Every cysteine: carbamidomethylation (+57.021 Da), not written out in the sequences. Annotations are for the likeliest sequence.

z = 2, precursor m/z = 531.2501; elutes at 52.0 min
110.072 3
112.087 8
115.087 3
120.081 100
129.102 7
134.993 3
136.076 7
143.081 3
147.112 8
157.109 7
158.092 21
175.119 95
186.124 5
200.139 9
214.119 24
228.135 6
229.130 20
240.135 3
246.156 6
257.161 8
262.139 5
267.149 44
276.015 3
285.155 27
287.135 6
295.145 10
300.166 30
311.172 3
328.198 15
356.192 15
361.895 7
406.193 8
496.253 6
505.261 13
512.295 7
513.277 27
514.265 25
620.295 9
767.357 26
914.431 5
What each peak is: 147.112 y1+; 262.139 y2+; 406.193 y4+; 505.261 y5+; 620.295 y6+; 767.357 y7+; 914.431 y8+; 295.145 b2+; 129.102 y1-H2O+; 267.149 a2+; 120.081 Imm-F
Plausible peptides:
1. FFFDVGSN(deam)K 99%
Chemical formula: C51H68N10O15 | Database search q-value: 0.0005 | Protein: Transcriptional activator protein Pur-alpha (Pura, P42669) | Location: 230-238 | Observed mass: 1060.486 Da | Order taken from the database: G6-S7

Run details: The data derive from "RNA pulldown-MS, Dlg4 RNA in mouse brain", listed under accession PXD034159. Sample: Mus musculus. Digested with trypsin. The instrument in this experiment was Q Exactive HF.